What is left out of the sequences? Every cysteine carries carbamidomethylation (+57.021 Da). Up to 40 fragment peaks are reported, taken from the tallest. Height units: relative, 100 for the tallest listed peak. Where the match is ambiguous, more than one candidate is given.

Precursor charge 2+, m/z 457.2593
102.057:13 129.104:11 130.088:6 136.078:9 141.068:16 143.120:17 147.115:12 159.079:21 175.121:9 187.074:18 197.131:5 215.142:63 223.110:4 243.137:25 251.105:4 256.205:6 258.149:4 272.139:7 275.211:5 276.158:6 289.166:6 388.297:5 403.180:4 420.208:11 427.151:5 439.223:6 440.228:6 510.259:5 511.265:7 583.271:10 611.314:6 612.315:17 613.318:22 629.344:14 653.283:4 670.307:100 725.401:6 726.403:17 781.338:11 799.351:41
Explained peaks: 130.088 is y1-NH3, 141.068 is a2, 147.115 is y1, 275.211 is y2, 388.297 is y3, 427.151 is b4
Peptide: [Gln->pyro-Glu]-QGEEVLKK (good)
Formula: C40H68N10O14 | Precursor mass error: +13.6 ppm | Explained intensity: 9% | Residues whose order the peaks leave open: Q1-E4

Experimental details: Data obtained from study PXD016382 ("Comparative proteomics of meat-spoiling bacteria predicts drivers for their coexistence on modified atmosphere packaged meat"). Sample conditions: material: bacterial cells; medium: meat simulation medium; time: exponential growth phase. The peptides come from proteins digested with trypsin. Fragment spectra were generated by HCD and measured on Q Exactive HF-X.